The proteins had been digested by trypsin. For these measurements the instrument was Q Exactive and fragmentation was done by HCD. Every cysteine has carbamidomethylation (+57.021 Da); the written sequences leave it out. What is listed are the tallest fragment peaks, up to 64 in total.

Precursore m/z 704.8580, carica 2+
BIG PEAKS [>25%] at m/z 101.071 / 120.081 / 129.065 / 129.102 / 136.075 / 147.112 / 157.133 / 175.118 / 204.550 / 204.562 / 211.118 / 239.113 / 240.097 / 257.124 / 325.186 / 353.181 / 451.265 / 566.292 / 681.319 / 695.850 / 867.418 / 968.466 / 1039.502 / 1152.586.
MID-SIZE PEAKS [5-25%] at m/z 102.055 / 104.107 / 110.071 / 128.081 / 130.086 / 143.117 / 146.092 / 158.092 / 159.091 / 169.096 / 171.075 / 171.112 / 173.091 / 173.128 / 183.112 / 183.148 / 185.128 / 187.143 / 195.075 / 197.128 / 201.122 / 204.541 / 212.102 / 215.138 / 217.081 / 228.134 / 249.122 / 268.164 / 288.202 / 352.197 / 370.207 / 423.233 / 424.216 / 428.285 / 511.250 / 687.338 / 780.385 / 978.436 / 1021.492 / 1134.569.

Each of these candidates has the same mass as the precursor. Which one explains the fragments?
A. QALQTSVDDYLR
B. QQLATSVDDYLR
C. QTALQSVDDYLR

B

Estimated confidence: 99%
Fragment annotation:
m/z 101.07: a1
m/z 136.08: immonium Y
m/z 157.13: internal-LA-CO
m/z 158.09: y1-NH3
m/z 173.09: internal-AT
m/z 175.12: y1
m/z 185.13: internal-LA
m/z 239.11: b2-H2O
m/z 240.10: b2-NH3
m/z 257.12: b2
m/z 288.20: y2
m/z 352.20: b3-H2O
m/z 353.18: b3-NH3
m/z 370.21: b3
m/z 423.23: b4-H2O
m/z 424.22: b4-NH3
m/z 451.27: y3
m/z 511.25: y9-H2O²⁺
m/z 566.29: y4
m/z 681.32: y5
m/z 695.85: parent-H2O²⁺
m/z 780.39: y6
m/z 867.42: y7
m/z 968.47: y8
m/z 1021.49: y9-H2O
m/z 1039.50: y9
m/z 1134.57: y10-H2O
m/z 1152.59: y10